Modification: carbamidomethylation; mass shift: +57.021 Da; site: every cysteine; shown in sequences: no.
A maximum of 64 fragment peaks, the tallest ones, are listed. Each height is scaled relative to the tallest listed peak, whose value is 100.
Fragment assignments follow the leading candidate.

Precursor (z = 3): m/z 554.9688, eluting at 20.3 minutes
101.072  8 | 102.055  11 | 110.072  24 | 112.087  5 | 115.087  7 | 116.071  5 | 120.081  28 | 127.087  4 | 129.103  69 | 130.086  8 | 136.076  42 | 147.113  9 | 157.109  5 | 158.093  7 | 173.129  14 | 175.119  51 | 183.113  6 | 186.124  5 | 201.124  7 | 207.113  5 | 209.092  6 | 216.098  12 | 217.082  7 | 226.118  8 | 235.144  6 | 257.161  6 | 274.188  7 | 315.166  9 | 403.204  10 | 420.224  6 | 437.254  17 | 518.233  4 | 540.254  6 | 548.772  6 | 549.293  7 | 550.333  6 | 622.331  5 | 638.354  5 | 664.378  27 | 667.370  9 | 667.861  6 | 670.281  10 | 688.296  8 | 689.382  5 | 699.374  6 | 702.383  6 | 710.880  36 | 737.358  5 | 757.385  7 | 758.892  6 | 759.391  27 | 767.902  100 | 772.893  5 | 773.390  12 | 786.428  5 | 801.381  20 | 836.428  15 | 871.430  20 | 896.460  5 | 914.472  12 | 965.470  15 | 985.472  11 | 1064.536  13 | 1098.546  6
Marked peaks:
- y13^2+, 767.902
- y1, 175.119
- immonium Y, 136.076
- y12^2+, 710.880
- y13-NH3^2+, 759.391
- y5, 664.378
- y3, 437.254
- y8, 965.470
- y7, 836.428
- int SL-CO, 173.129
- y9, 1064.536
- immonium E, 102.055
- y11^2+, 667.370
- int NSL, 315.166
- b2-NH3, 226.118
- y1-NH3, 158.093
- int SL, 201.124
- y2, 274.188
- p-NH3^3+, 549.293
- b10-NH3^2+, 548.772
- y4, 550.333
- y13-H2O^2+, 758.892
- int SL-H2O, 183.113
- y2-NH3, 257.161
- y3-NH3, 420.224
- immonium R-NH3, 112.087
- y1-H2O, 157.109
Peptide call: KNSLRVEGDNIYVR
Reliability: very high, 99%
PTMs: none
Formula: C71H119N23O23
Monoisotopic mass: 1661.8849 Da
Error: -0.2 ppm
Bond coverage: 11 of 13
Protein's organism: Homo sapiens
Measured neutral mass: 1661.885 Da
Residues the ladder does not order: L4-R5, G8-D9

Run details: Species of origin: Homo sapiens. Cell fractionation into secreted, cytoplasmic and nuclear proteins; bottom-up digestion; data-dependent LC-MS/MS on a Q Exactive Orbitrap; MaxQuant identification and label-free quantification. The sample: strain: primary human umbilical vein endothelial cells (HUVEC); material: cells; extract: nuclear protein fraction; treatment: untreated control; method: Q Exactive, data-dependent label-free. Digestion protease: trypsin. These are HCD spectra.